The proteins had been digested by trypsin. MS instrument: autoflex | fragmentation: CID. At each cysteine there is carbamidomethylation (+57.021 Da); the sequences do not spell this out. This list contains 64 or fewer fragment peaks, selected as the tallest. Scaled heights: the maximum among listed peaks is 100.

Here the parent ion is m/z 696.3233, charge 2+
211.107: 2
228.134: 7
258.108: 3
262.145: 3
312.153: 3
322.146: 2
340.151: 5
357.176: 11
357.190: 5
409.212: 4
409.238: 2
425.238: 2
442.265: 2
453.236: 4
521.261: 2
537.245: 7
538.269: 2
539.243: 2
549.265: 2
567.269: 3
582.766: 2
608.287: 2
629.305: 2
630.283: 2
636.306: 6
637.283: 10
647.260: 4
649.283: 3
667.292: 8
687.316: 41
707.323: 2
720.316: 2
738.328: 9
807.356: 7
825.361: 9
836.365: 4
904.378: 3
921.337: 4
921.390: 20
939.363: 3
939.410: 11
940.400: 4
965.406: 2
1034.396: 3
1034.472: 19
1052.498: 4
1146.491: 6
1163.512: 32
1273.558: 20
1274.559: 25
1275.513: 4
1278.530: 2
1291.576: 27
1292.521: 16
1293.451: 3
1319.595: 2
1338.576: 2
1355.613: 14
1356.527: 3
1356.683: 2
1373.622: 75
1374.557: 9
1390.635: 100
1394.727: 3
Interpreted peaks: 687.316 -> p-H2O++ | 1163.512 -> y10-H2O | 1274.559 -> y11-H2O | 921.390 -> y8-H2O | 1034.472 -> y9-H2O | 939.410 -> y8 | 357.176 -> int. EIN | 637.283 -> b6-NH3 | 738.328 -> y6 | 825.361 -> y7 | 667.292 -> y5 | 228.134 -> int. IN | 807.356 -> y7-H2O | 636.306 -> b6-H2O | 340.151 -> b3 | 836.365 -> b8-H2O | 1275.513 -> y11-NH3 | 1052.498 -> y9 | 453.236 -> b4 | 409.212 -> y3 | 649.283 -> y5-H2O | 567.269 -> b5 | 312.153 -> a3 | 549.265 -> b5-H2O | 211.107 -> b2 | 425.238 -> a4 | 322.146 -> b3-H2O | 720.316 -> y6-H2O | 707.323 -> b7-H2O | 965.406 -> b9-H2O | 582.766 -> y10-NH3++
Assignment: VQ[Ammonia-loss]EINSAEEFDK, probability 0.30